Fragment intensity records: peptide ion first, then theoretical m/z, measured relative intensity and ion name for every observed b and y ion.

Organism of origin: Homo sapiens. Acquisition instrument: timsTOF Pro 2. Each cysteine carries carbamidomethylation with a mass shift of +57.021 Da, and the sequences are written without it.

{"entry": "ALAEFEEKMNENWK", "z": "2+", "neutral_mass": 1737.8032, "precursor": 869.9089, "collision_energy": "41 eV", "mz_values": [576.278, 661.319, 1078.499, 1207.541, 1292.583, 1406.626, 1554.689, 1592.705], "intensity_values": [87.50, 100.00, 50.83, 67.48, 63.33, 26.66, 83.35, 19.17], "label": ["y4", "b6", "y8", "y9", "b11", "b12", "y12", "b13"]}

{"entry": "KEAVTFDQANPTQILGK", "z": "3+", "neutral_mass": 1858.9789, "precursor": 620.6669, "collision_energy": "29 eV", "mz_values": [378.734, 396.200, 428.250, 430.302, 435.756, 460.230, 495.748, 529.298, 558.361, 659.409, 676.366, 756.461, 791.393, 870.504, 919.452, 941.541, 990.489, 1104.532], "intensity_values": [58.64, 15.17, 95.85, 98.63, 98.63, 73.78, 86.91, 67.58, 48.27, 31.03, 37.23, 32.42, 44.82, 43.46, 100.00, 54.49, 38.62, 71.73], "label": ["y7^2+", "b7^2+", "b4", "y4", "y8^2+", "b8^2+", "b9^2+", "b5", "y5", "y6", "b6", "y7", "b7", "y8", "b8", "y9", "b9", "b10"]}

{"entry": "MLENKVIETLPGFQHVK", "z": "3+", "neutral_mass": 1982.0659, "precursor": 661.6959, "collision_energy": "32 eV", "mz_values": [358.198, 414.736, 586.323, 658.367, 715.381, 715.389, 736.895, 800.924, 805.457, 812.441, 828.465, 918.987, 926.520, 1026.573, 1268.692, 1268.700], "intensity_values": [100.00, 86.77, 61.57, 82.13, 56.93, 92.72, 48.34, 96.68, 70.85, 49.66, 48.34, 64.26, 30.47, 47.68, 39.06, 49.66], "label": ["y6^2+", "b7^2+", "b10^2+", "y5", "b6", "y6", "b13^2+", "b14^2+", "y14^2+", "y7", "b7", "b16^2+", "y16^2+", "y9", "b11", "y11"]}

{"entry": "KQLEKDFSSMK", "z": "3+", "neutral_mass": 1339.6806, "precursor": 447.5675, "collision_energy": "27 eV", "mz_values": [278.153, 300.147, 365.185, 370.245, 371.708, 421.707, 452.217, 486.229, 499.287, 542.771, 597.795, 599.286, 606.800, 714.313, 742.409, 842.408, 971.450, 976.510, 1063.542, 1084.534], "intensity_values": [62.01, 87.16, 100.00, 58.30, 27.27, 73.24, 100.00, 71.14, 57.23, 36.89, 80.76, 62.55, 73.78, 68.99, 57.23, 37.43, 36.89, 53.47, 18.71, 12.83], "label": ["y2", "y5^2+", "y3", "b3", "b6^2+", "y7^2+", "y4", "y8^2+", "b4", "y9^2+", "b10^2+", "y5", "y10^2+", "y6", "b6", "y7", "y8", "b8", "b9", "y9"]}

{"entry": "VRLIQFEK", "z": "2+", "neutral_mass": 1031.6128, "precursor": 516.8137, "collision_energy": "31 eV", "mz_values": [276.155, 423.224, 482.345, 551.282, 610.404, 664.366, 757.472, 777.451, 886.515, 933.552], "intensity_values": [38.11, 59.62, 36.33, 43.95, 100.00, 25.12, 82.52, 32.74, 51.56, 26.90], "label": ["y2", "y3", "b4", "y4", "b5", "y5", "b6", "y6", "b7", "y7"]}

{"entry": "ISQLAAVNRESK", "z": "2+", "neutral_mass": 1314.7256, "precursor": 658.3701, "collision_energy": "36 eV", "mz_values": [234.145, 329.182, 363.187, 442.266, 513.303, 519.289, 584.340, 633.331, 732.400, 797.452, 803.437, 874.474, 953.553, 987.558, 1082.595, 1115.617, 1202.649], "intensity_values": [9.66, 55.18, 60.69, 37.23, 66.21, 76.56, 64.84, 68.95, 79.98, 57.91, 74.46, 100.00, 71.04, 57.91, 31.03, 14.48, 42.07], "label": ["y2", "b3", "y3", "b4", "b5", "y4", "b6", "y5", "y6", "b8", "y7", "y8", "b9", "y9", "b10", "y10", "y11"]}

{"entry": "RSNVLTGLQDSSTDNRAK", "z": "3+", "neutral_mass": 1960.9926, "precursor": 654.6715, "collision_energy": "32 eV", "mz_values": [244.651, 439.720, 457.252, 488.294, 497.233, 542.791, 561.263, 570.336, 586.307, 603.321, 617.805, 646.315, 671.383, 696.839, 704.369, 728.405, 791.401, 841.489, 872.932, 878.433, 908.451, 969.548, 993.460, 1084.575, 1121.518, 1291.624, 1474.713], "intensity_values": [61.62, 96.78, 52.44, 10.81, 80.52, 62.16, 71.34, 44.34, 70.26, 71.88, 67.04, 62.16, 37.84, 37.30, 52.98, 60.55, 36.77, 100.00, 48.12, 34.06, 60.55, 16.76, 55.13, 26.49, 36.77, 25.95, 24.33], "label": ["y4^2+", "y8^2+", "b4", "y4", "y9^2+", "b10^2+", "y10^2+", "b5", "b11^2+", "y5", "y11^2+", "y12^2+", "b6", "y13^2+", "y6", "b7", "y7", "b8", "b16^2+", "y8", "b17^2+", "b9", "y9", "b10", "y10", "y12", "b14"]}

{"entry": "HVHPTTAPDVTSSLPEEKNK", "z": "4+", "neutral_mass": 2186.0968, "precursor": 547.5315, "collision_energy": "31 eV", "mz_values": [261.156, 286.651, 372.693, 372.698, 374.194, 471.246, 478.733, 516.272, 518.293, 528.267, 572.294, 578.791, 622.307, 647.336, 673.342, 722.365, 722.370, 744.379, 744.389, 857.473, 944.505, 956.458, 1031.537, 1055.527, 1132.584, 1156.575, 1243.607], "intensity_values": [45.95, 60.35, 59.47, 67.58, 72.95, 36.04, 63.96, 31.54, 48.66, 40.99, 35.13, 48.19, 49.10, 49.56, 48.66, 4.05, 64.40, 85.16, 100.00, 37.84, 11.71, 32.42, 12.16, 55.86, 20.72, 29.27, 35.13], "label": ["y2", "b5^2+", "b7^2+", "y6^2+", "b3", "b4", "b9^2+", "y9^2+", "y4", "b10^2+", "b5", "b11^2+", "b12^2+", "y5", "b6", "b14^2+", "y13^2+", "b7", "y6", "y7", "y8", "b9", "y9", "b10", "y10", "b11", "b12"]}

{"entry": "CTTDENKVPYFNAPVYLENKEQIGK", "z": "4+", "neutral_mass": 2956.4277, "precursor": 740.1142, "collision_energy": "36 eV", "mz_values": [425.174, 474.708, 478.160, 529.796, 574.320, 604.766, 702.414, 709.388, 721.246, 744.906, 801.928, 816.457, 849.341, 875.462, 945.500, 948.409, 950.433, 956.994, 1005.520, 1058.584, 1208.525, 1320.716, 1417.769], "intensity_values": [35.38, 65.14, 57.96, 57.96, 63.09, 45.63, 67.68, 58.98, 29.74, 55.37, 65.62, 62.55, 60.01, 57.42, 43.58, 24.61, 26.15, 53.32, 100.00, 66.16, 13.84, 17.43, 10.77], "label": ["b7^2+", "b8^2+", "b4", "y9^2+", "y5", "b10^2+", "y6", "y12^2+", "b6", "y13^2+", "y14^2+", "y7", "b7", "y15^2+", "y8", "b8", "b16^2+", "y16^2+", "y17^2+", "y9", "b10", "y11", "y12"]}

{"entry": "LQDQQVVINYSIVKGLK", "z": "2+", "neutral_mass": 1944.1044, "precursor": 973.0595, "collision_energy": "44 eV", "mz_values": [242.150, 317.218, 357.177, 445.313, 485.235, 544.382, 613.294, 657.466, 712.362, 744.498, 811.431, 907.561, 924.515, 1021.604, 1038.558, 1134.688, 1233.757, 1332.825, 1500.806], "intensity_values": [72.31, 54.74, 100.00, 75.68, 60.79, 66.21, 28.37, 56.74, 58.11, 42.58, 52.05, 54.74, 49.32, 40.55, 90.53, 66.21, 55.42, 45.26, 54.74], "label": ["b2", "y3", "b3", "y4", "b4", "y5", "b5", "y6", "b6", "y7", "b7", "y8", "b8", "y9", "b9", "y10", "y11", "y12", "b13"]}

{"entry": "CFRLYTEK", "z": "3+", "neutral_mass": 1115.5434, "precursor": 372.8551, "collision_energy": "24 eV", "mz_values": [276.155, 377.203, 405.229, 464.207, 478.764, 540.266, 577.292, 809.452, 841.403], "intensity_values": [25.27, 14.54, 39.11, 100.00, 50.88, 19.37, 49.49, 20.07, 34.59], "label": ["y2", "y3", "y6^2+", "b3", "y7^2+", "y4", "b4", "y6", "b6"]}

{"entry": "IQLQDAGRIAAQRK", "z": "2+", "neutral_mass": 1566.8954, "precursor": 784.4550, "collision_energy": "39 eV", "mz_values": [242.150, 598.320, 686.431, 842.532, 1265.696], "intensity_values": [100.00, 69.38, 67.33, 9.19, 64.31], "label": ["b2", "b5", "y6", "y7", "b12"]}